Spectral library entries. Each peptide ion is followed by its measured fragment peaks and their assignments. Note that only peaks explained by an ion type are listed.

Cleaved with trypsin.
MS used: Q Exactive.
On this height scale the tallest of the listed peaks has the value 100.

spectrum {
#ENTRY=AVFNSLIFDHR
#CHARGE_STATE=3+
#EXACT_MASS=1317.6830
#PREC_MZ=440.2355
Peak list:
110.072 / 6% <H immonium>,
120.081 / 78% <F immonium>,
143.118 / 73% <a2>,
171.113 / 15% <b2>,
173.129 / 9% <internal-SL-CO>,
175.119 / 24% <y1>,
201.124 / 9% <internal-SL>,
202.082 / 5% <internal-NS>,
234.124 / 4% <internal-FN-CO>,
262.119 / 22% <internal-FN>,
294.167 / 6% <y2-H2O>,
295.152 / 3% <y2-NH3>,
297.156 / 3% <internal-NSL-H2O>,
312.178 / 100% <y2>,
315.166 / 5% <internal-NSL>,
331.141 / 16% <internal-FNS-H2O>,
335.177 / 2% <y5-H2O++>,
349.151 / 13% <internal-FNS>,
427.205 / 9% <y3>,
556.264 / 2% <y4-H2O>,
574.275 / 46% <y4>,
669.345 / 3% <y5-H2O>,
687.357 / 50% <y5>,
800.444 / 17% <y6>,
869.471 / 2% <y7-H2O>,
887.474 / 35% <y7>,
1001.516 / 8% <y8>
}
Match probability: 0.99

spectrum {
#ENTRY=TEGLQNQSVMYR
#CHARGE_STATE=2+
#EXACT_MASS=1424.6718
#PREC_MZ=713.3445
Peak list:
101.071 / 16% <Q immonium>,
102.055 / 4% <E immonium>,
112.088 / 2% <R-NH3 immonium>,
136.076 / 5% <Y immonium>,
143.118 / 25% <internal-GL-CO>,
171.113 / 11% <internal-GL>,
175.119 / 28% <y1>,
187.070 / 4% <internal-EG>,
203.103 / 58% <a2>,
213.087 / 5% <b2-H2O>,
231.098 / 59% <b2>,
243.109 / 13% <internal-QN>,
270.108 / 14% <b3-H2O>,
288.119 / 73% <b3>,
299.170 / 3% <internal-GLQ>,
321.157 / 12% <y2-NH3>,
338.185 / 22% <y2>,
452.195 / 5% <y3-NH3>,
469.221 / 38% <y3>,
568.288 / 16% <y4>,
655.321 / 60% <y5>,
766.357 / 5% <y6-NH3>,
783.380 / 29% <y6>,
880.393 / 16% <y7-NH3>,
897.424 / 100% <y7>,
1007.483 / 5% <y8-H2O>,
1008.462 / 31% <y8-NH3>,
1025.481 / 81% <y8>,
1195.596 / 54% <y10>
}
Match probability: 0.99

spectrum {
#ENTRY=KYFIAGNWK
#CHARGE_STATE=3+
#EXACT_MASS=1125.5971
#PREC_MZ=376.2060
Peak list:
84.081 / 49% <K-NH3 immonium>,
86.097 / 100% <L/I immonium>,
101.108 / 4% <a1>,
120.081 / 35% <F immonium>,
129.103 / 21% <y1-H2O>,
130.086 / 4% <y1-NH3>,
136.076 / 77% <Y immonium>,
147.113 / 8% <y1>,
159.092 / 24% <W immonium>,
243.110 / 6% <internal-AGN>,
274.155 / 4% <b2-H2O>,
275.139 / 4% <b2-NH3>,
292.166 / 6% <b2>,
316.166 / 4% <y2-NH3>,
333.192 / 14% <y2>,
421.224 / 12% <b3-H2O>,
422.207 / 4% <b3-NH3>,
439.234 / 18% <b3>,
447.235 / 6% <y3>,
504.257 / 25% <y4>,
524.323 / 4% <a4>,
552.318 / 7% <b4>,
575.294 / 16% <y5>
}
Match probability: 0.99

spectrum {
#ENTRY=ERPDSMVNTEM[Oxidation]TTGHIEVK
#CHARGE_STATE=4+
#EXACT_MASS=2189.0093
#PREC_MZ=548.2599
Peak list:
102.054 / 13% <a1>,
104.053 / 45% <M immonium>,
110.071 / 59% <H immonium>,
129.102 / 67% <y1-H2O>,
130.086 / 62% <y1-NH3>,
147.112 / 93% <y1>,
185.091 / 10% <internal-PD-CO>,
198.086 / 10% <internal-NT-H2O>,
203.102 / 9% <internal-TT>,
213.086 / 11% <internal-PD>,
216.097 / 10% <internal-NT>,
246.181 / 40% <y2>,
268.139 / 8% <b2-H2O>,
269.123 / 18% <b2-NH3>,
286.150 / 20% <b2>,
300.118 / 9% <internal-PDS>,
357.212 / 8% <y3-H2O>,
488.308 / 11% <y4>,
498.229 / 57% <b4>,
567.251 / 39% <b5-H2O>,
585.262 / 100% <b5>,
679.819 / 7% <y12-NH3++>,
682.385 / 8% <y6>,
688.308 / 76% <a6>,
716.300 / 98% <b6>,
787.377 / 6% <a7>,
815.371 / 10% <b7>,
884.482 / 8% <y8>
}
Match probability: 0.99